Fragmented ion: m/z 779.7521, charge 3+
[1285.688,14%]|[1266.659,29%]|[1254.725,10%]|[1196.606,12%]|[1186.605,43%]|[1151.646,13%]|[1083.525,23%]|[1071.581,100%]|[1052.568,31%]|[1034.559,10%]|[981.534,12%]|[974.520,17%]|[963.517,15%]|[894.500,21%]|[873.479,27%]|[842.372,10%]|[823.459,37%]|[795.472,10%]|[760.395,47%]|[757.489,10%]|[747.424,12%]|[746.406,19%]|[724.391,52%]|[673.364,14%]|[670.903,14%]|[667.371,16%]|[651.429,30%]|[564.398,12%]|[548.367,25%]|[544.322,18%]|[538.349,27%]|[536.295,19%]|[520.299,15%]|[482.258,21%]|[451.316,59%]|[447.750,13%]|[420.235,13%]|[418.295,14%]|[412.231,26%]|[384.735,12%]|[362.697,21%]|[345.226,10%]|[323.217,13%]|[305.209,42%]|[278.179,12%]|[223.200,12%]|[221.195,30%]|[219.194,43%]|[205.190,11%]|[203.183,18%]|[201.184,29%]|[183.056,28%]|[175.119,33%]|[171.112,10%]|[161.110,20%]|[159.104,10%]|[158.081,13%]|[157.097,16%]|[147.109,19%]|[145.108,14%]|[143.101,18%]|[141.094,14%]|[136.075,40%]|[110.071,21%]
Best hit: [+304.2054]-SQFGVASAVDPTLSEAAVQR, almost certain, 99%
Calculated mass: 2336.2279 Da
Error: +2.8 ppm
Backbone bonds with an ion: 15 of 19
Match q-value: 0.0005
Neutral mass: 2336.234 Da
Assigned peaks:
175.119,y1
544.322,y5
673.364,y6
760.395,y7
873.479,y8
974.520,y9
1071.581,y10
536.295,y10^2+
1186.605,y11
1285.688,y12
520.299,b2
667.371,b3
724.391,b4
823.459,b5
894.500,b6
981.534,b7
1052.568,b8
1151.646,b9
1266.659,b10
963.517,b7-H2O
1034.559,b8-H2O
795.472,a5
157.097,int(GV)
171.112,int(VA)

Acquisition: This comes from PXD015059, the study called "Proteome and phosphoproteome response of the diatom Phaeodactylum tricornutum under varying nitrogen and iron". Sample origin: Phaeodactylum tricornutum. Conditions of this sample: material: cells. Proteins were subjected to digestion with trypsin. Run on LTQ Orbitrap Velos.